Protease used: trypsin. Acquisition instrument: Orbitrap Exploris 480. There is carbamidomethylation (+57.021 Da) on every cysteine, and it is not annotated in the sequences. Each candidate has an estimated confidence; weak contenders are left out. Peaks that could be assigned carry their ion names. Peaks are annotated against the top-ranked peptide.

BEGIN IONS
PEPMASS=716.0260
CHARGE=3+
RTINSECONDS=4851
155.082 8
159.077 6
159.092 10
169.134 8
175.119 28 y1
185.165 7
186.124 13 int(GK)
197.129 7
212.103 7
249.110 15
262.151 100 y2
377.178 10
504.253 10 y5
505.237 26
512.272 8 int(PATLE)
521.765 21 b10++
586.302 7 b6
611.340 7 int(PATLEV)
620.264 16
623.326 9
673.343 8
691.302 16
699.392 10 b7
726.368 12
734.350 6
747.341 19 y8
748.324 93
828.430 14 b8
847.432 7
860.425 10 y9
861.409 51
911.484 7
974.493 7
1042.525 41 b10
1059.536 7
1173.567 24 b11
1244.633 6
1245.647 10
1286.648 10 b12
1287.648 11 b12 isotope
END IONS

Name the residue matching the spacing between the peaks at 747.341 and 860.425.
The residue matching the gap of 113.084 is leucine or isoleucine (L/I), residue mass 113.084.

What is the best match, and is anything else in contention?
MGKPATLEVDMIIGADGANSR, probability 99%